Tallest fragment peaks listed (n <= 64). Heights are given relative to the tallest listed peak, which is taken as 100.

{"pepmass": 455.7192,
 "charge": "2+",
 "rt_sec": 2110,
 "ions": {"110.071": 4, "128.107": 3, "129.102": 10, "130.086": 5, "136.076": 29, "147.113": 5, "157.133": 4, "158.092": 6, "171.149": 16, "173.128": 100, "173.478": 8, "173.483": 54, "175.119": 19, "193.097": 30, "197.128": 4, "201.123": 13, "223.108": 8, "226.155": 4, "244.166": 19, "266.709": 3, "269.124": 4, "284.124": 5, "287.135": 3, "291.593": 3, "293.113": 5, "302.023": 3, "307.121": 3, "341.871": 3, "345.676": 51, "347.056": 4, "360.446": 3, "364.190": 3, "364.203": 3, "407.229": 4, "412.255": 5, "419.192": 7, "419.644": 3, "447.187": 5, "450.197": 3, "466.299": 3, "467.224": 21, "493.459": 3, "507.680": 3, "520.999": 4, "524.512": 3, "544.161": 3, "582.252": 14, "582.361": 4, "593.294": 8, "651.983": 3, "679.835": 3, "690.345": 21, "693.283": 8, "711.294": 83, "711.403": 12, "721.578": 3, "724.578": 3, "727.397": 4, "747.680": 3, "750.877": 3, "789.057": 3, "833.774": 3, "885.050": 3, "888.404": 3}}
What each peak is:
m/z 147.113: y1
m/z 244.166: y2
m/z 407.229: y3
m/z 593.294: y5
m/z 690.345: y6
m/z 345.676: y6 2+
m/z 129.102: y1-H2O
m/z 130.086: y1-NH3
m/z 226.155: y2-H2O
m/z 193.097: a2
m/z 284.124: internal PGE
m/z 447.187: internal YPGE
m/z 136.076: imm. Y
Best hit: GYPGEYPK, firm
Modified residues: none
Elemental formula: C43H59N9O13
Precursor mass error: +0.7 ppm
Matched intensity: 29%
Backbone bonds with an ion: 5 of 7
Neutral mass: 909.424 Da
Residues whose order the peaks leave open: G1-Y2, G4-E5

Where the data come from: The sample derives from Chlamydomonas reinhardtii. Experimental condition: material: soluble secretome of mating gametes; extract: SDS-PAGE gel slice, tryptic digest. Digestion: trypsin. Acquisition: HCD on Orbitrap Fusion.